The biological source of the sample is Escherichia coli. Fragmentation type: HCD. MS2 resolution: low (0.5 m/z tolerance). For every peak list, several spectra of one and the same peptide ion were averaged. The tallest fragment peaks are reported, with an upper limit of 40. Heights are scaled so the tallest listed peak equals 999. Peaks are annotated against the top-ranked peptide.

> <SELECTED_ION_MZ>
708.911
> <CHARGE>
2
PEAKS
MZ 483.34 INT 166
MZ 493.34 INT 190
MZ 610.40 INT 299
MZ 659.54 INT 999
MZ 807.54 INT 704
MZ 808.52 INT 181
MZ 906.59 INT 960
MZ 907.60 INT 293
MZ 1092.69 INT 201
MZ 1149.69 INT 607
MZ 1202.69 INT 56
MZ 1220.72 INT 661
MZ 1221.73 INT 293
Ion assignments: 807.54 (y8+); 906.59 (y9+ +V); 1092.69 (y11+ +SV); 1149.69 (y12+ +G); 1220.72 (y13+ +A); 659.54 (y14++ +P); 610.40 (b7+); 1202.69 (y13-H2O+); 493.34 (b6-H2O+); 483.34 (a6+); 808.52 (y8+ isotope); 907.60 (y9+ isotope); 1221.73 (y13+ isotope)
Match: VPAGSVVVSGNL[+6.0201]PSK (good, 90%)
Modifications: a heavy SILAC label on L12; Formula: C56[13C]6H107N17O20; Theoretical neutral mass: 1415.8080 Da; Share of listed intensity explained: 100%; Residues the ladder does not order: S5-V6, V8-K15